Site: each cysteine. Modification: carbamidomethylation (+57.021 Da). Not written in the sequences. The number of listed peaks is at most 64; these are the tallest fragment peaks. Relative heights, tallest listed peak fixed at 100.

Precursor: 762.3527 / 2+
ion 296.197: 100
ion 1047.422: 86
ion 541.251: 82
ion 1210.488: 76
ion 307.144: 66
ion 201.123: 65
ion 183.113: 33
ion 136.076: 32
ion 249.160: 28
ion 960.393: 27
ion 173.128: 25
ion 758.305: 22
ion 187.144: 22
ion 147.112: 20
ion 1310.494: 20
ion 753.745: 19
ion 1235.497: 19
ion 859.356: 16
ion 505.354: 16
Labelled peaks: 147.112 [y1] | 307.144 [y2] | 541.251 [y4] | 758.305 [y6] | 859.356 [y7] | 960.393 [y8] | 1047.422 [y9] | 1210.488 [y10] | 201.123 [b2] | 183.113 [b2-H2O] | 296.197 [b3-H2O] | 173.128 [a2] | 136.076 [imm(Y)]
Match: VTIYSTTGCPHCK
Match confidence: 99%
Modified residues: only the fixed ones
Molecular formula: C64H102N18O21S2
Precursor error: +0.0 ppm
Intensity explained: 84%
Cleavages seen: 9 of 12
Source protein: Uncharacterized protein (TRIADDRAFT_64079, B3S2L2)
Position in protein: 150-162
Observed mass: 1522.691 Da

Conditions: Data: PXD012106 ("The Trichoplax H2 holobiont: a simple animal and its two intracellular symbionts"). organism=Trichoplax sp. H2. Recorded for this sample: material: whole animals. Protease: trypsin. Fragmentation by HCD; spectra measured on Q Exactive.